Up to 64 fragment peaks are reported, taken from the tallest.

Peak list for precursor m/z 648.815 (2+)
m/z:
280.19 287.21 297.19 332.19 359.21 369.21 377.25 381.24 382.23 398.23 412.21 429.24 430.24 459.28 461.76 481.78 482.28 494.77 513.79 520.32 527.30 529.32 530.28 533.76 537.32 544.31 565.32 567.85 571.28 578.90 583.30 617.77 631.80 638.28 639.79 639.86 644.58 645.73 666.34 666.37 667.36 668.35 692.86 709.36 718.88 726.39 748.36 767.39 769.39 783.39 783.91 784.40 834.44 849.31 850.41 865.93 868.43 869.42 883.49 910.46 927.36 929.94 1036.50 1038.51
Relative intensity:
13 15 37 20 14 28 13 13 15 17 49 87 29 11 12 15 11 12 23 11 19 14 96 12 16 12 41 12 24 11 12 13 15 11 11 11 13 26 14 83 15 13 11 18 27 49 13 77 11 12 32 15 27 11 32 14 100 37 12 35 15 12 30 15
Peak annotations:
| m/z | ion |
|---|---|
| 332.19 | y3 +AQN |
| 429.24 | y4 +P |
| 530.28 | y5 +T |
| 726.39 | y7 +PV |
| 910.46 | y9 +PS |
| 571.28 | b6 |
| 767.39 | b8 +PV |
| 868.43 | b9 +T |
| 1036.50 | b11 +PA |
| 412.21 | y4-NH3 |
| 709.36 | y7-NH3 |
| 369.21 | b4-H2O |
| 850.41 | b9-H2O |
| 359.21 | a4 |
| 639.86 | p-H2O++ |
| 430.24 | y4 13C |
| 869.42 | b9 13C |
Top hit: MAPSPSPVTPAQN (99%)
PTMs: none | Molecular formula: C55H89N15O19S | Theoretical neutral mass: 1295.6180 Da | Backbone bonds with an ion: 6 of 12 | Protein: Clathrin coat assembly protein AP180 (SNAP91, O60641) | Taxon: Homo sapiens | Peptide ends: one end was not made by the enzyme | Order not fixed by the main ion series: M1-S4, P5-S6, P7-V8, Q12-N13

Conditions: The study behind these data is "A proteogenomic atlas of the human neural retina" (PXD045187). Sample source (organism): Homo sapiens. Experimental condition: material: neural retina; clinical group: healthy (no visual impairment). The enzyme used for digestion was chymotrypsin. Instrument: timsTOF Pro 2. Expect fragment mass errors of up to 0.5 m/z.